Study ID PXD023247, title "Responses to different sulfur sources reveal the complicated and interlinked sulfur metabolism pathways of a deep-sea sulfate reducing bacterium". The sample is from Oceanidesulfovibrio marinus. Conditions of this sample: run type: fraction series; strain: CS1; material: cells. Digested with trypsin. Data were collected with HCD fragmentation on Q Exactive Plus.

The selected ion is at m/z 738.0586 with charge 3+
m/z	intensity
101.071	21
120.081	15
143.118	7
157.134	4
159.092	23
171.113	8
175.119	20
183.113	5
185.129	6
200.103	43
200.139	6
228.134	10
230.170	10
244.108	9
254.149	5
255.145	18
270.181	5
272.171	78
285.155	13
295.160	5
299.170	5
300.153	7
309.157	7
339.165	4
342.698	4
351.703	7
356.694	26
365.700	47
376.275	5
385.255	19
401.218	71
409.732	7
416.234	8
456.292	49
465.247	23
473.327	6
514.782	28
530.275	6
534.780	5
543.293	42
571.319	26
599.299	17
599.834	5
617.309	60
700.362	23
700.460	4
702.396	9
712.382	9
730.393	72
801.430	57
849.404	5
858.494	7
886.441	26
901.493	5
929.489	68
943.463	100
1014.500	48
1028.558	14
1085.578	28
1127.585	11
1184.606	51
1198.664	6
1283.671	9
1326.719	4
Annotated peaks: y1 +R (175.119), y2 +P (272.171), y3 +L (385.255), y4 +A (456.292), y5 +D (571.319), y6 +E (700.362), y7 +W (886.441), y8 +G (943.463), y9 +A (1014.500), y10 +L (1127.585), y11 +G (1184.606), y12 +V (1283.671), b2 +[TMT6plex]-AD (416.234), b3 +N (530.275), b4 +S (617.309), b5 +L (730.393), b6 +A (801.430), b7 +Q (929.489), b8 +V (1028.558), b9 +G (1085.578), b10 +L (1198.664), b12 +AG (1326.719), y2-NH3 (255.145), b4-H2O (599.299), b5-H2O (712.382), a5 (702.396), a7 (901.493), internal GL-CO (143.118), internal LA-CO (157.134), internal GL (171.113), internal LA (185.129), internal AQ (200.103), internal QV-CO (200.139), internal QV (228.134), internal GW (244.108), internal VGL (270.181), internal QVG (285.155), internal AQV (299.170), internal DAL (300.153), Q immonium (101.071), W immonium (159.092), whole tag (230.170)
Ranked matches:
1. [TMT6plex]-ADNSLAQVGLAGWEDALPR, probability 99%
Formula: C94[13C]4H155N26[15N]O31 | Theoretical neutral mass: 2211.1487 Da | Share of listed intensity explained: 75% | Bonds covered: 17 of 18 | From protein: Glycine betaine/L-proline ABC transporter ATP-binding protein (DQK91_00750, A0A6P1ZPP9) | Residues: 144-162 | Observed mass: 2211.154 Da